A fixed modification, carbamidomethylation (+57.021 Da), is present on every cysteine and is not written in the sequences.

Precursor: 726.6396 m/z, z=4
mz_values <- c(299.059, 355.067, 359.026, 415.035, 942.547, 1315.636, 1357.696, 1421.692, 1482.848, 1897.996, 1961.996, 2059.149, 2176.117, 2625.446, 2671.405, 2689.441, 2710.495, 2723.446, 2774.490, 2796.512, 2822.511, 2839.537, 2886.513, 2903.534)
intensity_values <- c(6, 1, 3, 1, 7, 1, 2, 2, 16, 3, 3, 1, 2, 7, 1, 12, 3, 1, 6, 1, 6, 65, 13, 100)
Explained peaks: y8 942.547; b13-CH4SO 1357.696; b13 1421.692; y13 1482.848; b18-CH4SO 1897.996; b18 1961.996; y18 2059.149; y24-CH4SO 2625.446; y24 2689.441; parent 2903.534
Interpretation: VDAAM[+15.9949]NARPHKVDGRVVEPKRAVSRE
Confidence: 0.60
Precursor neutral mass: 2902.529 Da

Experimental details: The sample is from Homo sapiens. The study maps phosphorylation sites on recombinant human Sgk3 kinase purified from two expression hosts, insect Sf9 cells and human HEK 293T cells, to check stimulation loop, turn motif and hydrophobic motif phosphorylation. Each purified protein was digested with GluC and analysed by LC-MS/MS. Recorded for this sample: strain: HEK 293T cells (expression host); material: purified recombinant Sgk3 protein; extract: GluC digest. The sample was digested using Glu-C. Spectra from Q Exactive. Processing: isotope clusters collapsed and converted to charge 1; other peaks left as measured.